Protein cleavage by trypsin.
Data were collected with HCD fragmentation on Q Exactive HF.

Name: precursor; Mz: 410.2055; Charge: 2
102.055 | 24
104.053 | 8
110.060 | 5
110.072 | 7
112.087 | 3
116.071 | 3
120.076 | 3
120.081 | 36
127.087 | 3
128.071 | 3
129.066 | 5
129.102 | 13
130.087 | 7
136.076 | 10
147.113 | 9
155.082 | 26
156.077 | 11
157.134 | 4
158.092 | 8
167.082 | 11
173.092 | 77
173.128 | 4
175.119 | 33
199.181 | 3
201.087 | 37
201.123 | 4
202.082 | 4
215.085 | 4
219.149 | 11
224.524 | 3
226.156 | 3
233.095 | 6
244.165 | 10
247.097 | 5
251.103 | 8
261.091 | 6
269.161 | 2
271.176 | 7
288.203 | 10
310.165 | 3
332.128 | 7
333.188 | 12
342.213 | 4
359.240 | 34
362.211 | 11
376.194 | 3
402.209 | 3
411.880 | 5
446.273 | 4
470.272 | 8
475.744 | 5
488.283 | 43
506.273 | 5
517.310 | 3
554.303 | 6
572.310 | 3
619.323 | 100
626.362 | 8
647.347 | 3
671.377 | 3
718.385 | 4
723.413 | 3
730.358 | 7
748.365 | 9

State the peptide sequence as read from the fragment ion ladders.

For the precursor at m/z 410.2055 in charge state 2+, the neutral mass is 818.396 Da.

y series, C-terminal residue first, counted from water plus a proton (19.018):
y1 175.119: +156.101 = R
y2 288.203: +113.084 = L/I
y3 359.240: +71.037 = A
y4 488.283: +129.043 = E
y5 619.323: +131.040 = M
y6 748.365: +129.042 = E
From the final y ion to the full peptide (MH+): 71.04 = A

b series, read from the N-terminus, beginning at a proton (1.007):
b2 201.087: +200.080 = a gap that fits A + E (order open)
b3 332.128: +131.041 = M

The peptide in the match is AEMEALR, at 818.396 Da by calculation. The mass differences alone cannot distinguish L from I.

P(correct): 99%
Peak annotations: [(102.06, "immonium E"), (104.05, "immonium M"), (112.09, "immonium R-NH3"), (158.09, "y1-NH3+"), (173.09, "a2+"), (175.12, "y1+"), (201.09, "b2+"), (233.10, "internal EM-CO"), (261.09, "internal EM"), (271.18, "y2-NH3+"), (288.20, "y2+"), (310.17, "y5++"), (332.13, "b3+"), (342.21, "y3-NH3+"), (359.24, "y3+"), (470.27, "y4-H2O+"), (488.28, "y4+"), (619.32, "y5+"), (730.36, "y6-H2O+"), (748.37, "y6+")]